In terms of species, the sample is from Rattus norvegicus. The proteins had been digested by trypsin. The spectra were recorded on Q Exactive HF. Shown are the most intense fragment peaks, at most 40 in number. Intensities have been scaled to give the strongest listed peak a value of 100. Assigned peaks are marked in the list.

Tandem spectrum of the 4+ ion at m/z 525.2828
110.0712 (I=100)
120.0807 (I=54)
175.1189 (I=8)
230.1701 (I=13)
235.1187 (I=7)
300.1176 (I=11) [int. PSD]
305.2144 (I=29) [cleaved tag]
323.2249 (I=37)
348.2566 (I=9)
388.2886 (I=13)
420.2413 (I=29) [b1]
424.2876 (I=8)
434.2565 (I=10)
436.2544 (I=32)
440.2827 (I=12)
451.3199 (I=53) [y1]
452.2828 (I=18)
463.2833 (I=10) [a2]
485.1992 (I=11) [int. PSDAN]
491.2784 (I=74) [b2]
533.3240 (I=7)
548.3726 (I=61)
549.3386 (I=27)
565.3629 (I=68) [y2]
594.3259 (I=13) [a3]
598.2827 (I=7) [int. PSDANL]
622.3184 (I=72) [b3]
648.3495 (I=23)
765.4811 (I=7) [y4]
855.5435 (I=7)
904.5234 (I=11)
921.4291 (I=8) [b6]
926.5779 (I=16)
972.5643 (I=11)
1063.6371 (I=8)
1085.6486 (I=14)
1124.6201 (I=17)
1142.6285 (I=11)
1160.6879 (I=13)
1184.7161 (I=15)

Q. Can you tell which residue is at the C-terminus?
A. Lysine, i.e. K.

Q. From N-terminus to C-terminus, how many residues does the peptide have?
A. It has 14 residues.

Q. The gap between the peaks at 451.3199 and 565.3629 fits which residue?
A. A residue mass of 114.0429, that of asparagine (N), matches the observed gap of 114.0430.

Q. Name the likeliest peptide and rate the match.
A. [TMTpro]-DAMPSDANLNSINK[TMTpro] (prob. 0.99)

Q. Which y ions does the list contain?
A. y1, y2 and y4.

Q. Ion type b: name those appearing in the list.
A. b1, b2, b3 and b6.

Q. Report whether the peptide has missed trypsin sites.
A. None.